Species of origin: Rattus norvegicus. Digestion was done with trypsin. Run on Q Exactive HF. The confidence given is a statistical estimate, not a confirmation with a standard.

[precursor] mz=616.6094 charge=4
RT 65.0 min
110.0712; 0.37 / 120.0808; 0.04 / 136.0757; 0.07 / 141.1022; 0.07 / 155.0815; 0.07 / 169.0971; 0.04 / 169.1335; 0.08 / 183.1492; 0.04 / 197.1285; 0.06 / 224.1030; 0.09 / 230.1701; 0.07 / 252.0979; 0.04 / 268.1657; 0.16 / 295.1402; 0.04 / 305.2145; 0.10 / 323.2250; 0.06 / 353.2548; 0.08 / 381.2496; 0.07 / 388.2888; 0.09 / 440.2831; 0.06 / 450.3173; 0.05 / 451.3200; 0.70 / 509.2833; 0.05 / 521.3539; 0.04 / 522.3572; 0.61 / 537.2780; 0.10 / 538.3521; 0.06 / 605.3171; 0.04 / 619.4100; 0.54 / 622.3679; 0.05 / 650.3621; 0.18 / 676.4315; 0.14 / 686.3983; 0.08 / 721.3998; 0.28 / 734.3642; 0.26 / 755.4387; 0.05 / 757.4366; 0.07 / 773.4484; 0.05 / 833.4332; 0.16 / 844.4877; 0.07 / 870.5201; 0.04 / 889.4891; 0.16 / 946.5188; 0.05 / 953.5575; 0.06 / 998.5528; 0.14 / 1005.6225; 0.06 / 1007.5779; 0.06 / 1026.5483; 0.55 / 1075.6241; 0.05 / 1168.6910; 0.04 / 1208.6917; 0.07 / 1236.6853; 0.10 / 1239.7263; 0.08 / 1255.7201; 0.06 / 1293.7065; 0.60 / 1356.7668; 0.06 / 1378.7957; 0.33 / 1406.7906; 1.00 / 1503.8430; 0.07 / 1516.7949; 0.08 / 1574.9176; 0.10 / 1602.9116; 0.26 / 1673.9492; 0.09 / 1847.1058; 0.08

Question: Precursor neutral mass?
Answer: It comes to 2462.408 Da, via (m/z − 1.00728) × 4.

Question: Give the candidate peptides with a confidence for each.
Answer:
- TGLQHLAPAHPLGLPVANGPAK(tmtpro), probability 99%

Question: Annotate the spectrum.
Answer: 110.0712 imm(H), 141.1022 int(AP-CO), 155.0815 int(GP), 169.0971 int(AP), 169.1335 int(PV-CO), 197.1285 int(PV), 268.1657 int(PLG), 305.2145 cleaved tag, 381.2496 int(PLGL), 451.3200 y1+, 509.2833 a5+, 522.3572 y2+, 537.2780 b5+, 619.4100 y3+, 622.3679 a6+, 650.3621 b6+, 676.4315 y4+, 721.3998 b7+, 773.4484 y5-NH3+, 844.4877 y6-NH3+, 889.4891 b9+, 998.5528 a10+, 1026.5483 b10+, 1208.6917 a12+, 1236.6853 b12+, 1293.7065 b13+, 1378.7957 a14+, 1406.7906 b14+, 1503.8430 b15+, 1574.9176 a16+, 1602.9116 b16+, 1673.9492 b17+

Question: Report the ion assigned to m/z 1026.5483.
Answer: The ion at m/z 1026.5483 is b10+, corresponding to the first 10 residues (TGLQHLAPAH), charge 1+.